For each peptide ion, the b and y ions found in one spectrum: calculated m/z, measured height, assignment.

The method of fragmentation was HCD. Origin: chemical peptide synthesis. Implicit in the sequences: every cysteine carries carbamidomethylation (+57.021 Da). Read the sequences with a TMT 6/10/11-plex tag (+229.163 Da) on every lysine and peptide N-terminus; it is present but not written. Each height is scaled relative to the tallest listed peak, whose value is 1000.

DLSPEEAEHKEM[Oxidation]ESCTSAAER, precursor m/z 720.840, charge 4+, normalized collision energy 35
(175.119 530) [y1],
(304.162 20) [y2],
(345.197 320) [b1],
(375.199 80) [y3],
(397.677 20) [y7++],
(446.236 130) [y4],
(458.281 270) [b2],
(532.287 310) [b10+++],
(533.268 220) [y5],
(545.313 1000) [b3],
(575.302 290) [b11+++],
(594.277 100) [y13+++],
(619.299 180) [b9++],
(624.313 100) [b12+++],
(634.315 260) [y6],
(660.970 50) [y15+++],
(667.328 90) [b13+++],
(696.338 80) [b14+++],
(703.984 30) [y16+++],
(771.409 490) [b5],
(794.346 210) [y7],
(797.927 30) [b10++],
(812.375 30) [b17+++],
(822.382 90) [y12++],
(859.733 30) [b19+++],
(881.378 310) [y8],
(890.911 100) [y13++],
(900.451 370) [b6],
(955.433 30) [y14++],
(971.488 180) [b7],
(1010.421 150) [y9],
(1100.531 320) [b8]

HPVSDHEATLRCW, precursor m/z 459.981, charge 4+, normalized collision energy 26
(205.097 50) [y1],
(301.494 200) [b6+++],
(317.660 30) [y4++],
(344.508 1000) [b7+++],
(365.128 60) [y2],
(368.184 680) [y5++],
(383.208 200) [b5++],
(401.870 90) [b9+++],
(403.703 30) [y6++],
(451.738 950) [b6++],
(468.224 20) [y7++],
(491.598 60) [b11+++],
(516.259 210) [b7++],
(521.229 240) [y3],
(536.753 40) [y8++],
(544.942 70) [b12+++],
(551.778 100) [b8++],
(602.301 40) [b9++],
(634.313 250) [y4],
(735.361 520) [y5],
(765.409 30) [b5],
(806.398 310) [y6],
(935.440 50) [y7]

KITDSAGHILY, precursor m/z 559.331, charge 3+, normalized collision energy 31
(182.081 20) [y1],
(295.165 50) [y2],
(458.797 60) [b4++],
(502.313 20) [b5++],
(537.832 70) [b6++],
(566.342 1000) [b7++],
(634.872 800) [b8++],
(691.414 50) [b9++],
(1131.677 70) [b7]

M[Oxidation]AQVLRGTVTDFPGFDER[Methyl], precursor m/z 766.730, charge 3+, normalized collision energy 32
(189.135 200) [y1],
(318.177 1000) [y2],
(367.677 20) [y6++],
(377.206 250) [b1],
(433.204 100) [y3],
(448.243 100) [b2],
(472.781 30) [b6++],
(551.816 10) [b8++],
(576.301 220) [b3],
(637.294 20) [y5],
(675.370 340) [b4],
(709.387 220) [b11++],
(734.347 100) [y6],
(782.921 50) [b12++],
(788.454 260) [b5],
(881.415 230) [y7],
(925.973 210) [y16++],
(961.492 530) [y17++],
(991.006 80) [b16++],
(996.442 20) [y8],
(1055.527 10) [b17++],
(1097.490 30) [y9],
(1354.627 20) [y12]

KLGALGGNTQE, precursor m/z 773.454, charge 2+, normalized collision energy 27
(276.119 90) [y2],
(377.167 60) [y3],
(471.331 90) [b5++],
(499.842 50) [b6++],
(528.352 40) [b7++],
(585.374 150) [b8++],
(587.428 80) [b1],
(605.253 50) [y6],
(635.898 410) [b9++],
(699.927 1000) [b10++],
(718.337 40) [y7],
(757.534 30) [b3],
(828.571 80) [b4],
(846.395 30) [y9],
(941.655 100) [b5],
(959.479 20) [y10],
(998.676 40) [b6],
(1055.698 30) [b7],
(1169.741 80) [b8],
(1270.788 60) [b9]

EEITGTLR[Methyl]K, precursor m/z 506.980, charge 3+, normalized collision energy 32
(273.700 60) [y2++],
(330.242 90) [y3++],
(359.213 310) [b1],
(376.276 1000) [y1],
(409.276 130) [y5++],
(459.800 130) [y6++],
(516.342 700) [y7++],
(572.332 210) [b8++],
(580.864 440) [y8++],
(601.339 310) [b3],
(702.387 150) [b4],
(759.409 210) [b5],
(860.456 270) [b6],
(973.540 90) [b7]

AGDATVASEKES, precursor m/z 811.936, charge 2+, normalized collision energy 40
(301.207 210) [b1],
(358.229 140) [b2],
(473.256 1000) [b3],
(544.293 250) [b4],
(592.350 270) [y3],
(645.341 510) [b5],
(661.836 80) [y11++],
(694.893 90) [b10++],
(721.393 110) [y4],
(744.409 370) [b6],
(759.414 170) [b11++],
(808.425 220) [y5],
(815.446 290) [b7],
(879.462 320) [y6],
(902.478 110) [b8],
(978.531 130) [y7],
(1031.521 100) [b9],
(1079.578 80) [y8],
(1150.615 150) [y9]

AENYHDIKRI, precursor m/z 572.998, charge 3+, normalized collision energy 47
(132.102 11) [y1],
(288.203 76) [y2],
(301.207 293) [b1],
(323.234 522) [y3++],
(379.776 250) [y4++],
(422.711 54) [b5++],
(430.250 511) [b2],
(437.290 43) [y5++],
(480.225 402) [b6++],
(505.819 43) [y6++],
(536.767 43) [b7++],
(544.293 1000) [b3],
(587.351 22) [y7++],
(644.372 33) [y8++],
(645.461 87) [y3],
(707.356 413) [b4],
(708.893 22) [y9++],
(758.545 54) [y4],
(844.415 54) [b5],
(873.572 33) [y5],
(959.442 196) [b6],
(1010.631 22) [y6],
(1072.526 22) [b7]

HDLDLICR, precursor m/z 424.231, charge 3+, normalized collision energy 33
(175.119 300) [y1],
(184.118 270) [b1++],
(224.620 20) [y3++],
(241.632 540) [b2++],
(281.163 10) [y4++],
(298.174 80) [b3++],
(335.150 470) [y2],
(355.687 500) [b4++],
(367.229 900) [b1],
(448.234 630) [y3],
(482.256 1000) [b2],
(561.318 500) [y4],
(595.340 70) [b3],
(676.345 440) [y5],
(710.367 390) [b4],
(789.429 30) [y6],
(823.451 40) [b5],
(904.456 20) [y7]

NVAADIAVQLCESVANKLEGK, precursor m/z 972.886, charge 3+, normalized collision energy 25
(433.297 125) [y2],
(700.383 250) [b5],
(967.543 1000) [y13++],
(1052.595 125) [y15++],
(1109.137 250) [y16++],
(1237.688 250) [y19++],
(1242.680 250) [b19++]

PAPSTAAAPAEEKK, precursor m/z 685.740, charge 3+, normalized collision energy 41
(367.270 100) [y2++],
(376.276 490) [y1],
(398.260 670) [b2],
(431.792 110) [y3++],
(496.313 90) [y4++],
(531.832 80) [y5++],
(580.358 1000) [y6++],
(582.345 60) [b4],
(615.877 160) [y7++],
(683.393 180) [b5],
(733.534 100) [y2],
(754.430 300) [b6],
(825.467 360) [b7],
(829.480 330) [y12++],
(840.472 70) [b13++],
(862.576 90) [y3],
(896.504 240) [b8],
(991.619 70) [y4],
(1062.656 80) [y5],
(1159.709 450) [y6],
(1230.746 130) [y7],
(1301.783 90) [y8]

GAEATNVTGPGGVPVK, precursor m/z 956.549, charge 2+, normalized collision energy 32
(287.192 30) [b1],
(358.229 50) [b2],
(376.276 380) [y1],
(487.271 180) [b3],
(558.308 120) [b4],
(572.397 1000) [y3],
(659.356 100) [b5],
(671.465 40) [y4],
(728.487 50) [y5],
(773.399 260) [b6],
(872.468 280) [b7],
(882.561 180) [y7],
(939.582 210) [y8],
(973.515 200) [b8],
(1030.537 190) [b9],
(1040.630 220) [y9],
(1139.699 50) [y10],
(1184.611 40) [b11],
(1241.632 160) [b12],
(1253.741 50) [y11],
(1340.701 330) [b13],
(1354.789 50) [y12],
(1425.826 40) [y13],
(1536.822 50) [b15],
(1554.869 30) [y14]

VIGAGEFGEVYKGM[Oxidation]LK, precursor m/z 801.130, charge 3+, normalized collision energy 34
(329.239 1000) [b1],
(376.276 360) [y1],
(442.323 490) [b2],
(489.360 150) [y2],
(499.344 170) [b3],
(525.841 90) [y5++],
(570.381 180) [b4],
(607.373 120) [y6++],
(627.403 80) [b5],
(636.395 40) [y3],
(656.907 120) [y7++],
(693.417 140) [y4],
(749.939 80) [y9++],
(756.445 590) [b6],
(823.473 80) [y10++],
(854.987 270) [b12++],
(883.498 80) [b13++],
(903.514 70) [b7],
(916.505 60) [y12++],
(952.024 20) [y13++],
(957.016 30) [b14++],
(960.535 40) [b8],
(980.534 140) [y14++],
(1013.558 30) [b15++],
(1037.076 170) [y15++],
(1050.675 30) [y5],
(1089.578 120) [b9],
(1188.646 50) [b10],
(1213.738 30) [y6],
(1351.710 20) [b11]